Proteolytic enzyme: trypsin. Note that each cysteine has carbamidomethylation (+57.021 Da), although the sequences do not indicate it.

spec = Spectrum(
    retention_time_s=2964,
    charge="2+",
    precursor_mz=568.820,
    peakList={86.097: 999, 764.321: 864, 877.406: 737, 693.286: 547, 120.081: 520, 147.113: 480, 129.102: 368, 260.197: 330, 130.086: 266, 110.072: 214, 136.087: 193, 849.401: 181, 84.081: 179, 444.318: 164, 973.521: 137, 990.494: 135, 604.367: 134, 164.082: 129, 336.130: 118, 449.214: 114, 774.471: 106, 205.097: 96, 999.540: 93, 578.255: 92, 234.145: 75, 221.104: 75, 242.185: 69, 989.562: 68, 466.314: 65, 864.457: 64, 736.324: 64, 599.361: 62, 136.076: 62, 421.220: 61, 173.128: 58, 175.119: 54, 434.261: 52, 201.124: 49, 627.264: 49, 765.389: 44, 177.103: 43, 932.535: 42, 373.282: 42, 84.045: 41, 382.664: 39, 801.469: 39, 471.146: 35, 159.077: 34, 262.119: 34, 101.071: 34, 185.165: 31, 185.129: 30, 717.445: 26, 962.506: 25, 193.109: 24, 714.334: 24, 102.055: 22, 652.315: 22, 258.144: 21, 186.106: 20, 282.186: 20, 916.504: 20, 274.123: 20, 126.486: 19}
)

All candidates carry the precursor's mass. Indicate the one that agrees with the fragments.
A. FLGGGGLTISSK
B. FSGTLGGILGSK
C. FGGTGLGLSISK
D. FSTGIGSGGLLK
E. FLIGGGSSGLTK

The answer is C.

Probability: 99%
Marked peaks: 84.081 is K-NH3 immonium | 86.097 is L/I immonium | 120.081 is F immonium | 129.102 is y1-H2O | 130.086 is y1-NH3 | 147.113 is y1 | 177.103 is a2 | 205.097 is b2 | 234.145 is y2 | 258.144 is int GLS | 262.119 is b3 | 434.261 is y4 | 604.367 is y6 | 717.445 is y7 | 774.471 is y8 | 932.535 is y10 | 989.562 is y11